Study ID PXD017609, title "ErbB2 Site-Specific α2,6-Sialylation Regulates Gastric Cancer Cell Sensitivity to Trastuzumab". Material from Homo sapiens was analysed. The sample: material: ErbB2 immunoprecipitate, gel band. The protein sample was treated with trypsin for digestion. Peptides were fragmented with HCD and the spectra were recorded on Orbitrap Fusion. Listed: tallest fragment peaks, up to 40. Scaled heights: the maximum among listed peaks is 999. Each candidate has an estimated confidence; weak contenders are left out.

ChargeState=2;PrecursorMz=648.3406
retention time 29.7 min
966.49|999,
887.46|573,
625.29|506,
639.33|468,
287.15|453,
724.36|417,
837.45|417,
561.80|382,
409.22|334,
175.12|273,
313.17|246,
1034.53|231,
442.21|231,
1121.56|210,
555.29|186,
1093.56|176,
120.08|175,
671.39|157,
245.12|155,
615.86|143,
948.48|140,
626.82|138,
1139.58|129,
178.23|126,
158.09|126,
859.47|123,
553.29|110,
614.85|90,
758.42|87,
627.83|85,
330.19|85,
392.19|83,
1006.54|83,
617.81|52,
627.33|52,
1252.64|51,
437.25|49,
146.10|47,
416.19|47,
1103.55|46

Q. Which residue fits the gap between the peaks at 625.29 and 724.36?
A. The difference is 99.07, which corresponds to valine (V), residue mass 99.07.

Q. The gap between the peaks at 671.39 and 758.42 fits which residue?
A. Peak-to-peak difference 87.03; matches serine (S), residue mass 87.03.

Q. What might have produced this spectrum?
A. {"(+26.02)-FRELVSEFSR": 0.90}

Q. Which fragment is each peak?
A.
y8	966.49
b7	887.46
y5	625.29
parent-H2O++	639.33
y6	724.36
y7	837.45
y9++	561.80
y3	409.22
y1	175.12
b2-NH3	313.17
b8	1034.53
b3-NH3	442.21
b9	1121.56
b4-NH3	555.29
a9	1093.56
imm(F)	120.08
b5	671.39
y2-NH3	245.12
y8-H2O	948.48
y1-NH3	158.09
a7	859.47
y9-NH3++	553.29
b6	758.42
b2	330.19
y3-NH3	392.19
a8	1006.54
a1	146.10
b9-H2O	1103.55